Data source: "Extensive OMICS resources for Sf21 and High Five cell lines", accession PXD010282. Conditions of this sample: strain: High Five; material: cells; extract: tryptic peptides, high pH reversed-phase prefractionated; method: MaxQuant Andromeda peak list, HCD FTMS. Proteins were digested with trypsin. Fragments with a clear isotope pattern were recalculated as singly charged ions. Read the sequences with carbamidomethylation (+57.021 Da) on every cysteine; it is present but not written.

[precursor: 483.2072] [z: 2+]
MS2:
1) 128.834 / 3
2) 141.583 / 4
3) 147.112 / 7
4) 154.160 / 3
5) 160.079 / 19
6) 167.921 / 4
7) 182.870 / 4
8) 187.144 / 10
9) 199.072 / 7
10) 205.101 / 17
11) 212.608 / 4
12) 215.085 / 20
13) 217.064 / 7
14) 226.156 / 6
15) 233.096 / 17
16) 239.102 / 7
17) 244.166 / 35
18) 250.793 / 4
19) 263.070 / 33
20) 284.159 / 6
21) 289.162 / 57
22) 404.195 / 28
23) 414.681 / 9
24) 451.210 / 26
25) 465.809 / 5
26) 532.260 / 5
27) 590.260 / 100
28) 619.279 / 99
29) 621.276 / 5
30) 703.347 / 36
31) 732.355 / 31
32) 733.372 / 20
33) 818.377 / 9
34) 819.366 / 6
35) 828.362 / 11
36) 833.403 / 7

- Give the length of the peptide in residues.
  It contains 8 residues.

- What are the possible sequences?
  M[Oxidation]DLGECPK
P(correct): 0.99

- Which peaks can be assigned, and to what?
  - 147.112: y1
- 199.072: b2-CH4SO
- 226.156: y2-H2O
- 244.166: y2
- 263.070: b2
- 404.195: y3
- 451.210: parent-CH4SO 2+
- 590.260: y5
- 703.347: y6
- 818.377: y7

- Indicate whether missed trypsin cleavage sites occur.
  Missed cleavages: none.

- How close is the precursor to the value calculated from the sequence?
  Calc. m/z 483.2070, error +0.5 ppm.